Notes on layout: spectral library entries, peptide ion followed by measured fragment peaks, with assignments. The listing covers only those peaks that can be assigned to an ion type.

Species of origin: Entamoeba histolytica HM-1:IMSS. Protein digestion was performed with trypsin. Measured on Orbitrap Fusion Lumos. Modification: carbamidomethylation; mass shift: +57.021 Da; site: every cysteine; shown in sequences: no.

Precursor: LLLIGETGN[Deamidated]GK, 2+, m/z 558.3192
129.102 = 22.5% y(1)-H2O, 130.086 = 9.1% y(1)-NH3, 147.113 = 18.0% y(1), 187.071 = 3.0% int. GE, 199.180 = 100.0% a(2), 204.134 = 19.0% y(2), 227.175 = 91.0% b(2), 230.114 = 5.5% y(5)-H2O++, 284.197 = 3.1% int. LIG, 319.161 = 12.3% y(3),
340.259 = 20.5% b(3), 376.183 = 12.5% y(4), 459.223 = 3.0% y(5)-H2O, 477.230 = 19.7% y(5), 606.271 = 6.2% y(6), 645.284 = 9.4% y(7)-H2O, 663.293 = 78.2% y(7), 758.367 = 6.0% y(8)-H2O, 776.378 = 45.7% y(8), 871.449 = 6.7% y(9)-H2O,
889.461 = 44.7% y(9), 1002.549 = 6.4% y(10)
Chance of being right: 99%